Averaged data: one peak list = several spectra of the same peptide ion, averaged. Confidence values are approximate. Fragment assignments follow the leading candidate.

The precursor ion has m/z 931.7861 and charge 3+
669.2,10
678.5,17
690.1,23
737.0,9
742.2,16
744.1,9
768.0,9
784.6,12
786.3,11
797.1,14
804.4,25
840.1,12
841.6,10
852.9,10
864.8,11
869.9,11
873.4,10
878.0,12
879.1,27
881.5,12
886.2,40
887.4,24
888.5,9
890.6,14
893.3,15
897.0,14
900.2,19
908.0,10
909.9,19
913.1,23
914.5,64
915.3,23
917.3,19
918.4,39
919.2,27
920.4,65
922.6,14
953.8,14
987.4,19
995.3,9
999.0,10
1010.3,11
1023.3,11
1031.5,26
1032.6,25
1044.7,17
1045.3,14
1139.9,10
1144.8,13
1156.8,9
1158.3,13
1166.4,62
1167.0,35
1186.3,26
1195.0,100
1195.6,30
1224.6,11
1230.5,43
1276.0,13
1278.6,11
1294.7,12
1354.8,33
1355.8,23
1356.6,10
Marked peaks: 804.4 -> y9; 918.4 -> y10; 1031.5 -> y11; 1354.8 -> y14; 742.2 -> y15²⁺; 886.2 -> y18²⁺; 1166.4 -> y23²⁺; 1195.0 -> y24²⁺; 1230.5 -> y25²⁺; 1355.8 -> y14 isotope
Peptide call: YGNAGPFNSDNSSKPLILNNGSSGGTPK
Chance of being right: 0.99
Modifications: none
Share of listed intensity explained: 31%
Bond coverage: 9 of 27
Protein match: Transcriptional repressor tup12 (tup12, Q9UUG8)
Order not fixed by the main ion series: Y1-N3, P6-D10, N11-S13, P15-I17, N20-K28

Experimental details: The sample was prepared from Schizosaccharomyces pombe. Peptides were fragmented with CID. Fragment m/z values are accurate only to about 0.5.